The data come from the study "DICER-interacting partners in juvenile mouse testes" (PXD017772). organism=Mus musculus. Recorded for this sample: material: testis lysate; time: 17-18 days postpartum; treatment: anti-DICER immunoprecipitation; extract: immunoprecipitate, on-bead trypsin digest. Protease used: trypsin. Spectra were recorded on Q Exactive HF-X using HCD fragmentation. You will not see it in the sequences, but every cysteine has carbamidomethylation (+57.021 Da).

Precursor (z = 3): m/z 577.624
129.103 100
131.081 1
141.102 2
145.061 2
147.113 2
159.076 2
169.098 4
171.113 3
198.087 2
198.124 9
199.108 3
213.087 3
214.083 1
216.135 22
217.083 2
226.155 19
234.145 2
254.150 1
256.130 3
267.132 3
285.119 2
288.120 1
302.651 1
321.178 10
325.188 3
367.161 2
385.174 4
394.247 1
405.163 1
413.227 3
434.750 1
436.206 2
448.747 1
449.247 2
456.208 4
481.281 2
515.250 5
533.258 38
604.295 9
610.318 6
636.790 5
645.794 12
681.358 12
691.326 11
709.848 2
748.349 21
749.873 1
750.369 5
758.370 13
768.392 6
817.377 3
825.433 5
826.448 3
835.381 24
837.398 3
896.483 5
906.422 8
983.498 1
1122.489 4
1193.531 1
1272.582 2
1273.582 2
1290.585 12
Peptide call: SKPKPASEASGSAPDSSK - confident, 99%
Formula: C71H119N21O29
Intensity explained: 88%
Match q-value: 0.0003
From protein: Spermatogenesis-associated serine-rich protein 2 (Spats2, Q8K1N4)
Location: 94-111
Protein's organism: Mus musculus
Order not shown by the fragments: S1-K2, S7-E8
Annotation:
| m/z | ion |
|---|---|
| 129.10 | y1-H2O |
| 131.08 | int AS-CO |
| 141.10 | int PA-CO |
| 145.06 | int SG |
| 147.11 | y1 |
| 159.08 | int AS |
| 169.10 | int PA |
| 198.12 | b2-H2O |
| 199.11 | b2-NH3 |
| 213.09 | int PD |
| 216.14 | b2 |
| 217.08 | int SE |
| 226.16 | int KP |
| 234.15 | y2 |
| 256.13 | int PAS |
| 267.13 | y5^2 |
| 288.12 | int ASE |
| 302.65 | y6^2 |
| 321.18 | y3 |
| 385.17 | int PASE |
| 394.25 | int PKPA |
| 413.23 | b8^2 |
| 436.21 | y4 |
| 448.75 | b9^2 |
| 456.21 | int PASEA |
| 481.28 | int PKPAS |
| 515.25 | y5-H2O |
| 533.26 | y5 |
| 604.30 | y6 |
| 610.32 | int PKPASE |
| 636.79 | y14-H2O^2 |
| 645.79 | y14^2 |
| 691.33 | y7 |
| 709.85 | y15^2 |
| 748.35 | y8 |
| 758.37 | y16^2 |
| 817.38 | y9-H2O |
| 835.38 | y9 |
| 896.48 | b9 |
| 906.42 | y10 |
| 1122.49 | y12 |
| 1193.53 | y13 |
| 1272.58 | y14-H2O |
| 1273.58 | y14-H2O iso1 |
| 1290.59 | y14 |